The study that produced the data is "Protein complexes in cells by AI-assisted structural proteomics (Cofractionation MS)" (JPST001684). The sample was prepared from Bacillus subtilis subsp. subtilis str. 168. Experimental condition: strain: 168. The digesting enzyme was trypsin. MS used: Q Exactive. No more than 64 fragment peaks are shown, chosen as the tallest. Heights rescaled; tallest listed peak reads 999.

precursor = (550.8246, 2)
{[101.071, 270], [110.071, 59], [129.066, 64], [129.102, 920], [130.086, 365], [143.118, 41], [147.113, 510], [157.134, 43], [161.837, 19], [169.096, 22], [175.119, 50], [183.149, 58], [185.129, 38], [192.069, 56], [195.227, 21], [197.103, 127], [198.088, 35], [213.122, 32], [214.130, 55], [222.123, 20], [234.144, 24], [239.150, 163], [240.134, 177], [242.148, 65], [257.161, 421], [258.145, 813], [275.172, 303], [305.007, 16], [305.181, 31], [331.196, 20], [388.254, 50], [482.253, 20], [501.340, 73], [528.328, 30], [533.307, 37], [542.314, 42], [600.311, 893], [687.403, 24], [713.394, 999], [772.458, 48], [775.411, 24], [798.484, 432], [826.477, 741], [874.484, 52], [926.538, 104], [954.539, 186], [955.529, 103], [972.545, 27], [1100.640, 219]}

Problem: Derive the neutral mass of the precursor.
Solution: Computed: 1099.635 Da. Method: (m/z − 1.00728) × 2.

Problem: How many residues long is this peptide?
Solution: Length: 10 residues.

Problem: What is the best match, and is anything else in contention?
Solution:
* GRVTADLIQK, probability 99%

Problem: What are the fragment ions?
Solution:
  101.071 imm. Q
  129.102 y(1)-H2O
  130.086 y(1)-NH3
  147.113 y(1)
  197.103 b(2)-NH3
  214.130 b(2)
  242.148 int(IQ)
  257.161 y(2)-H2O
  258.145 y(2)-NH3
  275.172 y(2)
  388.254 y(3)
  501.340 y(4)
  542.314 precursor-NH3 2+
  600.311 b(6)
  687.403 y(6)
  713.394 b(7)
  798.484 a(8)
  826.477 b(8)
  926.538 a(9)
  954.539 b(9)
  1100.640 precursor

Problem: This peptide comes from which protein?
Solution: 2-oxoglutarate dehydrogenase E1 component (odhA, P23129), residues 65 to 74.

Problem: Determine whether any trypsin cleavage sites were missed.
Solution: The enzyme failed to cut after R2, giving a count of 1.

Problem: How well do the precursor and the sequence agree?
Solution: Compared with the calculated m/z (550.8248), the error amounts to -0.3 ppm.

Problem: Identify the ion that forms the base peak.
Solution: mz=713.394; ion=b(7); description=the first 7 residues (GRVTADL), charge 1+